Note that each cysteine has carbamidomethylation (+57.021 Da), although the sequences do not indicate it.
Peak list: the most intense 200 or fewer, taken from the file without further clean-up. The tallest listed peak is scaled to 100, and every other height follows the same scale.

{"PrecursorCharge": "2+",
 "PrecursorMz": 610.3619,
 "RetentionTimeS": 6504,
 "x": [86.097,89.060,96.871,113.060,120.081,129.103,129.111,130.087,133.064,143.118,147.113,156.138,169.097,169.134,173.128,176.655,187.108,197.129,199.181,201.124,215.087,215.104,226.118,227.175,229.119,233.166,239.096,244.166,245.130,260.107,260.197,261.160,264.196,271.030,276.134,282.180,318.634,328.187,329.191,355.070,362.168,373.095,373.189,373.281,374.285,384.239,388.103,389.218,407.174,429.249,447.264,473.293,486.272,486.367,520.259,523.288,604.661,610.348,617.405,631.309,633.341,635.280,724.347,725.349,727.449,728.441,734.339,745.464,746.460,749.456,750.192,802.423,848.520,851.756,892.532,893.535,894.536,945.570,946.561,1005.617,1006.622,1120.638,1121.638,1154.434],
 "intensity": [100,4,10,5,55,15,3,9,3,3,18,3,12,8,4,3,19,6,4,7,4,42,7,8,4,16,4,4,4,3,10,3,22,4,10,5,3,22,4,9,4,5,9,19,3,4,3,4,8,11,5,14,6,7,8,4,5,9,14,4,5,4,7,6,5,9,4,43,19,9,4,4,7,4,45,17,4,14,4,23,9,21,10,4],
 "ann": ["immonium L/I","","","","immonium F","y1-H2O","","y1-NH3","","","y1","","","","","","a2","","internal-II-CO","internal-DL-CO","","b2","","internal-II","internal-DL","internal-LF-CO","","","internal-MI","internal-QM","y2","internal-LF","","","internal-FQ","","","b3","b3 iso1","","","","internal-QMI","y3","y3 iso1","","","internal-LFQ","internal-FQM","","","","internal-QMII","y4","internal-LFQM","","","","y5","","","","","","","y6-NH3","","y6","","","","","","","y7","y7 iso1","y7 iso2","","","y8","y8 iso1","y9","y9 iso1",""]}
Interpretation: VDLFQMIILK - confident, 99%
PTMs: none; Chemical formula: C58H98N12O14S; Monoisotopic mass: 1218.7046 Da; Matched intensity: 68%; Backbone bonds with an ion: 9 of 9; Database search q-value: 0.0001; Protein: Deadenylation-dependent mRNA-decapping factor PAT1 (PAT1, P25644); Residues: 584-593; Order not fixed by the main ion series: none

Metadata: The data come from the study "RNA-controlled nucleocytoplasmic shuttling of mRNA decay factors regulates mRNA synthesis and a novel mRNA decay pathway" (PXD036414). Biological source: Saccharomyces cerevisiae. Experimental condition: treatment: anti-FLAG pull-down (bait Xrn1-FLAG); extract: SDS-PAGE in-gel tryptic digest. The protein sample was treated with trypsin for digestion. The fragmentation method was HCD, and the measurements were made on Q Exactive.